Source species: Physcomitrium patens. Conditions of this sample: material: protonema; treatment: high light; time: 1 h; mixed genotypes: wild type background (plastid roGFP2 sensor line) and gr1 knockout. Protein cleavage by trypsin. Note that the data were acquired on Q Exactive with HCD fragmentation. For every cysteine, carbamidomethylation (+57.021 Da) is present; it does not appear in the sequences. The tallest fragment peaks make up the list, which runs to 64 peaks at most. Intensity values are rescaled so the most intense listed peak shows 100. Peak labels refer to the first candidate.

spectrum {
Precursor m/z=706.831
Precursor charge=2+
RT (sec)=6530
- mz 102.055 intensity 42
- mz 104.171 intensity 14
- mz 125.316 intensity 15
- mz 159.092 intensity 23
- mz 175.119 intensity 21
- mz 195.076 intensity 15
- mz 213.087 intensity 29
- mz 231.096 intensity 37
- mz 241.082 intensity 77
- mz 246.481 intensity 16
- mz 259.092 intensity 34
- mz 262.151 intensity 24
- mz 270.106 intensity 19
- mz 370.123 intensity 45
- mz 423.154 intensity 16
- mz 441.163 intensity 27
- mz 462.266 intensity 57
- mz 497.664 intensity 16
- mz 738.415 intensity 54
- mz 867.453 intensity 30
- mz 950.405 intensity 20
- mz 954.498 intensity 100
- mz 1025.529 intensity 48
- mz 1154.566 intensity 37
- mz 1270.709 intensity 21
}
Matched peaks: [(102.055, "a1"), (175.119, "y1"), (231.096, "a2"), (241.082, "b2-H2O"), (259.092, "b2"), (262.151, "y2"), (370.123, "b3-H2O"), (441.163, "b4-H2O"), (462.266, "y4"), (738.415, "y6"), (867.453, "y7"), (954.498, "y8"), (1025.529, "y9"), (1154.566, "y10")]
Ranking:
#1 EEEASEYISISR, confident, 99%
Modifications: none
Elemental formula: C59H93N15O25
Calculated mass: 1411.6467 Da
Intensity explained: 76%
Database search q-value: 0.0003
Protein: Aminotransferase class I/classII large domain-containing protein (LOC112275594, A0A2K1L488)
Observed mass: 1411.647 Da
Stretches of unproven order: Y7-I8, S9-I10